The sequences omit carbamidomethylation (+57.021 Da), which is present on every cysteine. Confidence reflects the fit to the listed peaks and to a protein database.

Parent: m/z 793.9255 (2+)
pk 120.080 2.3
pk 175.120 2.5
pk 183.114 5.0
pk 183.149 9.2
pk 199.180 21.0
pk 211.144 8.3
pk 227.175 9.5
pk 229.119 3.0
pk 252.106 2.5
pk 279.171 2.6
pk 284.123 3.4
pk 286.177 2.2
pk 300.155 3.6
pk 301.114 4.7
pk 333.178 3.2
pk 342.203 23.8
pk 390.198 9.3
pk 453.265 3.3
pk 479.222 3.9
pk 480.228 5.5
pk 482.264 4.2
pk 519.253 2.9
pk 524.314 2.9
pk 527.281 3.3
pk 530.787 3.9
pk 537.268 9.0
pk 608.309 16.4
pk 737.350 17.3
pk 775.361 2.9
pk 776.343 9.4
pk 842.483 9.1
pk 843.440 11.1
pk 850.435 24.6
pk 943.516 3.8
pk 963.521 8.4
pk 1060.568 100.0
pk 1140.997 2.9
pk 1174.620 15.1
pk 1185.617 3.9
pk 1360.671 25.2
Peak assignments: 333.178 y(3)+ +N(+0.98)AK, 390.198 y(4)+ +G, 537.268 y(5)+ +F, 608.309 y(6)+ +A, 737.350 y(7)+ +E, 850.435 y(8)+ +L, 963.521 y(9)+ +I, 482.264 y(9)++, 1060.568 y(10)+ +P, 530.787 y(10)++, 1174.620 y(11)+ +N, 1360.671 y(13)+ +DA, 227.175 b(2)+ +IL, 342.203 b(3)+ +D, 527.281 b(5)+ +AN, 199.180 a(2)+, 183.149 int. PI-CO, 211.144 int. PI, 229.119 int. LD, 300.155 int. LDA, 301.114 int. DAN, 120.080 imm F
ID: ILDANPILEAFGN(+0.98)AK 95%
Mods: deamidation on N13
Monoisotopic mass: 1585.8352 Da
Error: +0.8 ppm
Share of listed intensity explained: 80%
Backbone bonds with an ion: 11 of 14
Precursor neutral mass: 1585.836 Da

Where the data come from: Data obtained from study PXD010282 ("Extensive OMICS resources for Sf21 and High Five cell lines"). Species listed for the study: Spodoptera frugiperda and Trichoplusia ni. Sample details: strain: High Five; material: cells; extract: tryptic peptides, high pH reversed-phase prefractionated; method: MaxQuant Andromeda peak list, HCD FTMS. Enzymatic digestion was performed using trypsin. Fragment m/z values are singly charged equivalents where a charge could be assigned, and as recorded otherwise.